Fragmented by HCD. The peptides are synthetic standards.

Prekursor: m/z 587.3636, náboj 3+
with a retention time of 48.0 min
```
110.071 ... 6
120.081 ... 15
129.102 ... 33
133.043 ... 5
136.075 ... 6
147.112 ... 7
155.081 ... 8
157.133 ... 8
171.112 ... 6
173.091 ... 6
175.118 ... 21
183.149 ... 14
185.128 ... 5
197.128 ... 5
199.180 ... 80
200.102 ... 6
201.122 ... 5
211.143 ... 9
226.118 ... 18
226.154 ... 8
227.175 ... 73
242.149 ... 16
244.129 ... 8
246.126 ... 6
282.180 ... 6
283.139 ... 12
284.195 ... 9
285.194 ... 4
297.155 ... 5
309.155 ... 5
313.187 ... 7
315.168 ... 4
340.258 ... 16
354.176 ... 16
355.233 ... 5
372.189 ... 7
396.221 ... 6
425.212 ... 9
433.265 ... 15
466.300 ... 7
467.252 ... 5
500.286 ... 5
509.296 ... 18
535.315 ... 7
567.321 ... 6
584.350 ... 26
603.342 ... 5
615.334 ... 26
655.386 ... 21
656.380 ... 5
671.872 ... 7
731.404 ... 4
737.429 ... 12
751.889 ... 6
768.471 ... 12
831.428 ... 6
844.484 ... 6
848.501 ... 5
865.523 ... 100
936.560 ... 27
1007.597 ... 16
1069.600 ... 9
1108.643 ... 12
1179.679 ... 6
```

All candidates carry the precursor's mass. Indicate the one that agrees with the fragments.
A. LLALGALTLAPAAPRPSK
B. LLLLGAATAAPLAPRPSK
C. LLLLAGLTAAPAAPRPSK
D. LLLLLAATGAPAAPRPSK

B; LLLLGAATAAPLAPRPSK. Matched b and y fragment ions: 6 for A, 12 for B, 6 for C and 5 for D.

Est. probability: 99%
Marked peaks: 129.102 y1-H2O; 147.112 y1; 155.081 internal AT-H2O; 157.133 internal LA-CO; 171.112 internal LG; 173.091 internal AT; 183.149 internal PL-CO; 185.128 internal LA; 199.180 a2; 200.102 internal GAA; 211.143 internal PL; 226.118 internal AAT-H2O; 227.175 b2; 242.149 internal LGA; 244.129 internal AAT; 282.180 internal APL; 284.195 internal LLG; 313.187 y3-H2O; 315.168 internal AATA; 340.258 b3; 355.233 internal LLGA; 433.265 y8 2+; 567.321 y5-NH3; 584.350 y5; 655.386 y6; 768.471 y7; 848.501 y8-NH3; 865.523 y8; 936.560 y9; 1007.597 y10; 1108.643 y11; 1179.679 y12